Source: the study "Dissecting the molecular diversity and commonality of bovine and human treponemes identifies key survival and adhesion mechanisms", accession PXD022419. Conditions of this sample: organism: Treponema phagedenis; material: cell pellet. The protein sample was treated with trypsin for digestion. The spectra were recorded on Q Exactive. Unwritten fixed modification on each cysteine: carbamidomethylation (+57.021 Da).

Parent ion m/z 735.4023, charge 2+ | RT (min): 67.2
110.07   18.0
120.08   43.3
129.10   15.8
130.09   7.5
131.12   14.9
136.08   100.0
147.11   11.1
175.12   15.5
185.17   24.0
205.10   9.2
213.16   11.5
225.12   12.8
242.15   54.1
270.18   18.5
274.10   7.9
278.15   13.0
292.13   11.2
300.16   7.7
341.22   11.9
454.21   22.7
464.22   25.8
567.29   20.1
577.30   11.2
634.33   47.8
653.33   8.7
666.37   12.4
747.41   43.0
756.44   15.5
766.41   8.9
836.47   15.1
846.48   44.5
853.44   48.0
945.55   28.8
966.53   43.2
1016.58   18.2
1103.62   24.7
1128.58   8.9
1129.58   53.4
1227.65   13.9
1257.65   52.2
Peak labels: 136.08 imm(Y), 175.12 y1, 185.17 a2, 213.16 b2, 242.15 internal-LGA, 270.18 b3, 292.13 internal-GAY, 341.22 b4, 653.33 y5, 766.41 y6, 853.44 y7, 966.53 y8, 1129.58 y9, 1257.65 y11
Assignment: VLGAYLSLSYLDR 0.99
Theoretical neutral mass: 1468.7926 Da; Explained intensity: 47%; Bonds covered: 8 of 12; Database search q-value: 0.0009
Likely also present: FGYSAVVLGLGEMK (2+, m/z 735.89): 147.11 y1, 205.10 b2, 278.15 y2, 464.22 y4, 577.30 y5, 634.33 y6, 747.41 y7, 846.48 y8, 945.55 y9, 1016.58 y10, 1103.62 y11